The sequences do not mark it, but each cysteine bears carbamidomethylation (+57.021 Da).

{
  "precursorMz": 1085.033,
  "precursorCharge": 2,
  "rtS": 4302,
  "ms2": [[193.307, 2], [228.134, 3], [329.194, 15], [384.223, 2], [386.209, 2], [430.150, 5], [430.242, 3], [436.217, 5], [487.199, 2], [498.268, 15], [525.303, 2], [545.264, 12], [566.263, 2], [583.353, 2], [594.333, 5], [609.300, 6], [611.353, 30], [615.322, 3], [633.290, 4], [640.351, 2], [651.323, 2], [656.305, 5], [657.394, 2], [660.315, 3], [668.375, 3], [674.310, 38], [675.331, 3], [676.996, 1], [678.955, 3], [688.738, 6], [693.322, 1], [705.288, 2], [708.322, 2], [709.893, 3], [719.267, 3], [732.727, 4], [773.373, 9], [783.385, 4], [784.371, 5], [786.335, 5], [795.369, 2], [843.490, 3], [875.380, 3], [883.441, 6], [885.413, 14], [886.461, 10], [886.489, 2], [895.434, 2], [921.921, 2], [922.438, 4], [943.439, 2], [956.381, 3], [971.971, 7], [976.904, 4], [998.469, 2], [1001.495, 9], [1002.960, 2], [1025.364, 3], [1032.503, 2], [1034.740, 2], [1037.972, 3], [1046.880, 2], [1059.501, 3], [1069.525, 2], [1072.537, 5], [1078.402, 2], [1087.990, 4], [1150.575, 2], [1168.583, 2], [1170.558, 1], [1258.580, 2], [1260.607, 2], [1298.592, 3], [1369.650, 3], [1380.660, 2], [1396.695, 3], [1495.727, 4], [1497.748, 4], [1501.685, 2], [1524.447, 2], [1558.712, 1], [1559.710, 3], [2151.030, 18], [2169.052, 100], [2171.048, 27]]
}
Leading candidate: NIVGNIGDQWADLVEDTPGR (confidence 99%)
Calculated mass: 2168.0498 Da | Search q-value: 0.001 | Cleavage: one end was not made by the enzyme | Residues the ladder does not order: N1-I2, Q9-W10, P18-R20
Matched peaks:
* 228.134 = b2
* 329.194 = y3
* 384.223 = b4
* 430.242 = y4
* 498.268 = b5
* 545.264 = y5
* 583.353 = a6
* 594.333 = b6-17
* 611.353 = b6
* 656.305 = y6-18
* 668.375 = b7
* 674.310 = y6
* 773.373 = y7
* 783.385 = b8
* 886.461 = y8
* 921.921 = y17^2
* 1001.495 = y9
* 1072.537 = y10
* 1150.575 = b11-18
* 1168.583 = b11
* 1369.650 = y12-17
* 1396.695 = b13
* 1495.727 = b14
* 1501.685 = y13
* 1558.712 = y14
* 1559.710 = y14 isotope
* 2169.052 = p

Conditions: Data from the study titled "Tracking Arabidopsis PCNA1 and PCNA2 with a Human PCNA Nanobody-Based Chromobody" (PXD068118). The sample comes from Arabidopsis thaliana. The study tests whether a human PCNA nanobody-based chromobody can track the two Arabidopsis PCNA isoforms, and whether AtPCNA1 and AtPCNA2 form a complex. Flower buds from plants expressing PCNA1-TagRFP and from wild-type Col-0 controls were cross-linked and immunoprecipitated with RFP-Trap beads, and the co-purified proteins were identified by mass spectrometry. Experimental condition: material: flower buds; genotype: pPCNA1-PCNA1-TagRFP expressing; treatment: pull-down with RFP-Trap; extract: formaldehyde cross-linked RFP-Trap immunoprecipitate. The sample was digested using trypsin. Source instrument: timsTOF Pro 2.